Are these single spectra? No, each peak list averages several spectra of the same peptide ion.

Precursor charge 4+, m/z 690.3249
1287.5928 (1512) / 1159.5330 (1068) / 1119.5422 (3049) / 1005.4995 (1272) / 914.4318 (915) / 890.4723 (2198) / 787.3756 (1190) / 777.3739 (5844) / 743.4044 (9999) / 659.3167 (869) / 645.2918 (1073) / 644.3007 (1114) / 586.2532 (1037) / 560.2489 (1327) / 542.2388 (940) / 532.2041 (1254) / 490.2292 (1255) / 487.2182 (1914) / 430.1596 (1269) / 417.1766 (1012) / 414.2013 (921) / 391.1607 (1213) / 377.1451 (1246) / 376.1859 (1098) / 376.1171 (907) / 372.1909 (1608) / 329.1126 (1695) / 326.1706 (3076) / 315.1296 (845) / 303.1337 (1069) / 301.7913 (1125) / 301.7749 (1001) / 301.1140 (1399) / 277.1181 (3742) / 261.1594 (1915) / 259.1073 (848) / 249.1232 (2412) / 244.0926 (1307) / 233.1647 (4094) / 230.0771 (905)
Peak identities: 326.17 [PLD internal] | 376.12 [DME internal] | 417.18 [MEVG internal] | 542.24 [b5-H2O] | 560.25 [b5] | 586.25 [PLDME internal] | 644.30 [y12^2] | 659.32 [b6] | 777.37 [y6] | 787.38 [b7] | 914.43 [y7] | 1159.53 [y10] | 1287.59 [y12]
Match: QGC(cam)TIVQPLDMEVGAGTSHPMTC(cam)LR
Confidence in the match: 0.90
Chemical formula: C113H188N34O38S4
Intensity explained: 29%
Protein: Glycine--tRNA ligase alpha subunit (glyQ, P00960)
Position in protein: 23-47
Stretches of unproven order: Q1-I5, P8-V13, G14-A15, G16-S18, P20-R25

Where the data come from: Source species: Escherichia coli. The experiment used HCD for fragmentation.